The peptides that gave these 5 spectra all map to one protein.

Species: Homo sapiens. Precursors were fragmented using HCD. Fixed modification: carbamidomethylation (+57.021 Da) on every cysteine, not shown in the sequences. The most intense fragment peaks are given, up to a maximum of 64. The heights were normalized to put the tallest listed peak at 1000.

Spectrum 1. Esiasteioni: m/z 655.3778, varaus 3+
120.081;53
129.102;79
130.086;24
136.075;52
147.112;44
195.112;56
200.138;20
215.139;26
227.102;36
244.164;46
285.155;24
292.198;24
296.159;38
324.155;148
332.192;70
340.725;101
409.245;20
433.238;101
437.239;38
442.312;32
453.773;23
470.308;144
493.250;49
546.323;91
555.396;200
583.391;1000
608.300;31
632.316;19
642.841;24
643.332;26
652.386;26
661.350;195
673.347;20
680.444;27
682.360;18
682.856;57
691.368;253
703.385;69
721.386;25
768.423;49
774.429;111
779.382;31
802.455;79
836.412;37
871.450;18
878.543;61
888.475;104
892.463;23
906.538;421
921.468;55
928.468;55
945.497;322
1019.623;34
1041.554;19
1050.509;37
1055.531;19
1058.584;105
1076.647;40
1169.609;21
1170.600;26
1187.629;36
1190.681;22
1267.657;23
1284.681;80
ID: RLTVLPPELGNLDLTGQK
Match probability: 99%
Also possible: none in contention
Marked peaks:
ion	m/z
y1-18	129.102
y1-17	130.086
y1	147.112
internal-PP	195.112
internal-LT	215.139
internal-PE	227.102
internal-LGN	285.155
b5^2+	292.198
internal-PPE	324.155
y3	332.192
b6^2+	340.725
y4	433.238
internal-LPPE	437.239
a4	442.312
b8^2+	453.773
b4	470.308
y5	546.323
a5	555.396
b5	583.391
internal-PPELGN	608.300
y12^2+	642.841
b12^2+	652.386
y6	661.350
b6	680.444
y13-18^2+	682.360
y13-17^2+	682.856
y13^2+	691.368
y7	774.429
y8-17	871.450
a8	878.543
y8	888.475
b8	906.538
y9-17	928.468
y9	945.497
b9	1019.623
y10-17	1041.554
y10	1058.584
b10	1076.647
y11-18	1169.609
y11-17	1170.600
y11	1187.629
b11	1190.681
y12-17	1267.657
y12	1284.681

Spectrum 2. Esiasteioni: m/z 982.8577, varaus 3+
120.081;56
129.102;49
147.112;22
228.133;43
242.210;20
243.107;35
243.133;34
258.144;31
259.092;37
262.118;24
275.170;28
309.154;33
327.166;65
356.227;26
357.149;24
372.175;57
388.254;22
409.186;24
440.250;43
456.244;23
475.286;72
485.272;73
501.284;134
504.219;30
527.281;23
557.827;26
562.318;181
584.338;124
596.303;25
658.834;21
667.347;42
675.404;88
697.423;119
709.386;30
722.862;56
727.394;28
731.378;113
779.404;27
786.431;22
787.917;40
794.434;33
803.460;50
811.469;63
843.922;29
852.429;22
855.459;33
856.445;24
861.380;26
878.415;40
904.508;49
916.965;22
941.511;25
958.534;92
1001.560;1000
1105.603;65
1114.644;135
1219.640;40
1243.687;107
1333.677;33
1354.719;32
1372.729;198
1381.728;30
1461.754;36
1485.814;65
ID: KNLEVLNFFNNQIEELPTQISSLQK
Match probability: 99%
Also possible: none in contention
Marked peaks:
ion	m/z
Imm-F	120.081
y1-18	129.102
y1	147.112
internal-NL	228.133
internal-NQ	243.107
internal-LE	243.133
y2-17	258.144
internal-EE	259.092
internal-NF	262.118
y2	275.170
internal-PTQ-18	309.154
internal-PTQ	327.166
b3	356.227
internal-NNQ	357.149
internal-IEE	372.175
y3	388.254
internal-NFF	409.186
internal-LPTQ	440.250
internal-NLEV	456.244
y4	475.286
b4	485.272
y9^2+	501.284
internal-FNNQ	504.219
internal-PTQIS	527.281
y10^2+	557.827
y5	562.318
b5	584.338
b11-17^2+	658.834
b11^2+	667.347
y6	675.404
b6	697.423
b12-17^2+	722.862
b12^2+	731.378
b13-17^2+	779.404
y7-17	786.431
b13^2+	787.917
b7-17	794.434
y7	803.460
b7	811.469
b14-17^2+	843.922
y15-18^2+	855.459
y8	904.508
b15^2+	916.965
b8-17	941.511
b8	958.534
y9	1001.560
b9	1105.603
y10	1114.644
b10	1219.640
y11	1243.687
b11	1333.677
y12-18	1354.719
y12	1372.729
b12	1461.754
y13	1485.814

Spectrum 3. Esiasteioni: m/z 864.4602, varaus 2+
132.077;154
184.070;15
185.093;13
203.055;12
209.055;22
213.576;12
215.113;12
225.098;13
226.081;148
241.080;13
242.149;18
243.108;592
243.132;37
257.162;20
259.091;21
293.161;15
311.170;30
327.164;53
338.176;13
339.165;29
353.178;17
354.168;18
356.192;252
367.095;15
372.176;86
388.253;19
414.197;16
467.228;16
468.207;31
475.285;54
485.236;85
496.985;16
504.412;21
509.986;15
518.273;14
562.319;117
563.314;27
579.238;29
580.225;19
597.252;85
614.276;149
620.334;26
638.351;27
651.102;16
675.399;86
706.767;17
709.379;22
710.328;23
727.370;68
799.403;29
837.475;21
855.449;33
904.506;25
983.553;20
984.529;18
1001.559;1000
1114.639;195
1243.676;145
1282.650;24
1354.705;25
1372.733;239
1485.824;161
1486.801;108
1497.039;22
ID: NQIEELPTQISSLQK
Match probability: 99%
Also possible: none in contention
Marked peaks:
ion	m/z
a2	215.113
b2-18	225.098
b2-17	226.081
internal-EE-18	241.080
internal-QI	242.149
b2	243.108
internal-IE	243.132
y2-18	257.162
internal-EE	259.091
internal-PTQ	327.164
b3-18	338.176
b3-17	339.165
internal-IEE-18	354.168
b3	356.192
internal-IEE	372.176
y3	388.253
b4-18	467.228
b4-17	468.207
y4	475.285
b4	485.236
y5	562.319
b5-17	597.252
b5	614.276
y6	675.399
b6-17	710.328
b6	727.370
parent-18^2+	855.449
y8	904.506
y9-18	983.553
y9-17	984.529
y9	1001.559
y10	1114.639
y11	1243.676
y12-18	1354.705
y12	1372.733
y13	1485.824

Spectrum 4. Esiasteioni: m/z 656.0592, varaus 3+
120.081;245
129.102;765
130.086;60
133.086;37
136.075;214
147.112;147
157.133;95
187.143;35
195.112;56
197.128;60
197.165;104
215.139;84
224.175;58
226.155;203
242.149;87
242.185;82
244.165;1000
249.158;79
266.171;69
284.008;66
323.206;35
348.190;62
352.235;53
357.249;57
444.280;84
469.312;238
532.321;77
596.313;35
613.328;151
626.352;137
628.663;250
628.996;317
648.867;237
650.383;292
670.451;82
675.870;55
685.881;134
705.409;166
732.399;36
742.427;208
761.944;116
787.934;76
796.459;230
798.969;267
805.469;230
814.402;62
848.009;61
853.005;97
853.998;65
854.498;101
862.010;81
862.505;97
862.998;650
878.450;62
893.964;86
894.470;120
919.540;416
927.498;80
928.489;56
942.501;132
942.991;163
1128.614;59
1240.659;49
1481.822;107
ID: KLQILSLRDNDLISLPK
Match probability: 99%
Also possible: none in contention
Marked peaks:
ion	m/z
y1-18	129.102
y1-17	130.086
y1	147.112
b2-18	224.175
y2-18	226.155
internal-LQ	242.149
b2	242.185
y2	244.165
b3-18	352.235
y3	357.249
y4	444.280
b11^2+	648.867
parent-17^3+	650.383
y6	670.451
y12^2+	685.881
b12^2+	705.409
y13^2+	742.427
b13^2+	761.944
b14-18^2+	796.459
y14^2+	798.969
b14^2+	805.469
b15-18^2+	853.005
y15-18^2+	853.998
y15-18^2+ isotope	854.498
b15^2+	862.010
b15^2+ isotope	862.505
y15^2+	862.998
y16^2+	919.540

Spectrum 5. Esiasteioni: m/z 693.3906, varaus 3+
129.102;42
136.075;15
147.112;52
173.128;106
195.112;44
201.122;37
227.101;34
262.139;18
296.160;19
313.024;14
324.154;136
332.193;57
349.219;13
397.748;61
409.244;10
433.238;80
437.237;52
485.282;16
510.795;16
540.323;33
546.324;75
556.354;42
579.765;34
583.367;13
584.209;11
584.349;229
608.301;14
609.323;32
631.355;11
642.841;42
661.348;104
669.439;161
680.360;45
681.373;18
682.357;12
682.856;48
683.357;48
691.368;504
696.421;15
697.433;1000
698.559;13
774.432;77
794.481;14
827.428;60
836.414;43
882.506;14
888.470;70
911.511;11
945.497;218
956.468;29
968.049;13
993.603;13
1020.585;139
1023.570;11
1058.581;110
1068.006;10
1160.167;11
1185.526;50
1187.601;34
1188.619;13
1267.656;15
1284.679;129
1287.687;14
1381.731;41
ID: NRLTVLPPELGNLDLTGQK
Match probability: 99%
Also possible: none in contention
Marked peaks:
ion	m/z
y1-18	129.102
y1	147.112
internal-TV-28	173.128
internal-PP	195.112
internal-TV	201.122
internal-PE	227.101
internal-PPE	324.154
y3	332.193
b6^2+	349.219
b7^2+	397.748
y4	433.238
internal-LPPE	437.237
b4	485.282
b9^2+	510.795
y5	546.324
a5	556.354
b5	584.349
internal-PPELGN	608.301
y12^2+	642.841
y6	661.348
a6	669.439
y13-18^2+	682.357
y13-17^2+	682.856
y13-17^2+ isotope	683.357
y13^2+	691.368
b6	697.433
y7	774.432
b7	794.481
y8	888.470
y9	945.497
b9	1020.585
y10	1058.581
y12-17	1267.656
y12	1284.679
b12-17	1287.687
y13	1381.731

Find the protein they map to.
Ras suppressor protein 1 (RSU1, Q15404).

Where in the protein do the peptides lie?
KNLEVLNFFNNQIEELPTQISSLQK (63-87), NQIEELPTQISSLQK (73-87), KLQILSLRDNDLISLPK (158-174), NRLTVLPPELGNLDLTGQK (190-208), RLTVLPPELGNLDLTGQK (191-208).

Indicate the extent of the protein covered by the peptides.
61 of 277 residues, which is 22%.